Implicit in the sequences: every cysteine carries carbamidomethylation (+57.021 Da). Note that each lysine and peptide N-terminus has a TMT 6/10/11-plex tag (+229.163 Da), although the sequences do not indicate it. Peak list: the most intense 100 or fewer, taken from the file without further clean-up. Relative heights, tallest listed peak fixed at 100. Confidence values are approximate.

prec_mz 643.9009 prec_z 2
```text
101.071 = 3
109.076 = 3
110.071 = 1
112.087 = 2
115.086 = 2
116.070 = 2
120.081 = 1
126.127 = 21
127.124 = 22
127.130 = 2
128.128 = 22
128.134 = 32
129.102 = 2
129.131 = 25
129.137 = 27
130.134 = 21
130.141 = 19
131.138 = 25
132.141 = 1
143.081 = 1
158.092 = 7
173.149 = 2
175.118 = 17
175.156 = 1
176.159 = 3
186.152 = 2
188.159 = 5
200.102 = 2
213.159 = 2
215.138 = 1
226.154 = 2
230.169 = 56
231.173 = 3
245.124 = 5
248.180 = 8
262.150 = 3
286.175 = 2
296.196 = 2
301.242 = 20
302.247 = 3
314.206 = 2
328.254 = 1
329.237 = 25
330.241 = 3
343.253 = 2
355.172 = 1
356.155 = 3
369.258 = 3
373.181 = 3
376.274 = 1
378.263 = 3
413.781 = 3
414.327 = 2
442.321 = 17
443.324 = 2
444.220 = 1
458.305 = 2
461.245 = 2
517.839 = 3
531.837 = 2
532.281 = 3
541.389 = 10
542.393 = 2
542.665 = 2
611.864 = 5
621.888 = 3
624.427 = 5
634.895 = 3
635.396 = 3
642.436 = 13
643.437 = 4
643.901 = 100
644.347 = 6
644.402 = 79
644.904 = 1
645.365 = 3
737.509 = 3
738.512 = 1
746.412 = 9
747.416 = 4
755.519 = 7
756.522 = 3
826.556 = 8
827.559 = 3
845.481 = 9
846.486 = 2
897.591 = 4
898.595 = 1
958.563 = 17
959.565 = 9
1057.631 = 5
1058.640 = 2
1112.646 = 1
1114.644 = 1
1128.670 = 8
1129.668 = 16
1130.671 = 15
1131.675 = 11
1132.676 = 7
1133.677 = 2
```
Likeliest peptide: VLVTLAAQSR
Assignment confidence: firm
PTMs: only the fixed ones | Elemental formula: C54[13C]4H104N15[15N]O16 | Theoretical neutral mass: 1285.7921 Da | Intensity explained: 81% | Protein: FAST kinase domain-containing protein 4 (Tbrg4, Q91YM4)
Assignments: 101.071 Q immonium | 112.087 R-NH3 immonium | 115.086 internal-AA-CO | 126.127 tag reporter | 127.124 tag reporter | 127.130 tag reporter | 128.128 tag reporter | 128.134 tag reporter | 129.131 tag reporter | 129.137 tag reporter | 130.134 tag reporter | 130.141 tag reporter | 131.138 tag reporter | 132.141 tag reporter iso1 | 143.081 internal-AA | 158.092 y1-NH3+ | 175.118 y1+ | 200.102 internal-AQ | 213.159 internal-LV | 215.138 internal-TL | 230.169 cleaved tag | 231.173 cleaved tag iso1 | 245.124 y2-NH3+ | 262.150 y2+ | 286.175 internal-TLA | 296.196 internal-LVT-H2O | 301.242 a1+ | 302.247 a1+ iso1 | 314.206 internal-LVT | 329.237 b1+ | 330.241 b1+ iso1 | 373.181 y3-NH3+ | 414.327 a2+ | 442.321 b2+ | 443.324 b2+ iso1 | 444.220 y4-NH3+ | 461.245 y4+ | 532.281 y5+ | 541.389 b3+ | 542.393 b3+ iso1 | 624.427 b4-H2O+ | 634.895 p-H2O++ | 635.396 p-H2O++ iso1 | 643.901 p++ | 644.402 p++ iso1 | 644.904 p++ iso2 | 737.509 b5-H2O+ | 738.512 b5-H2O+ iso1 | 746.412 y7+ | 747.416 y7+ iso1 | 755.519 b5+ | 756.522 b5+ iso1 | 826.556 b6+ | 827.559 b6+ iso1 | 845.481 y8+ | 846.486 y8+ iso1 | 897.591 b7+ | 898.595 b7+ iso1 | 958.563 y9+ | 959.565 y9+ iso1

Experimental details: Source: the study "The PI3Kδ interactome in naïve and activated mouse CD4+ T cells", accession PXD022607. Origin (species): Mus musculus. Sample conditions: material: CD4+ T cell blasts; extract: streptavidin affinity purification; mixed: p110δ-AviTag vs control pull-down, unstimulated vs TCR-stimulated. Peptides were generated by digestion with trypsin. Instrument and fragmentation method: Q Exactive Plus, HCD.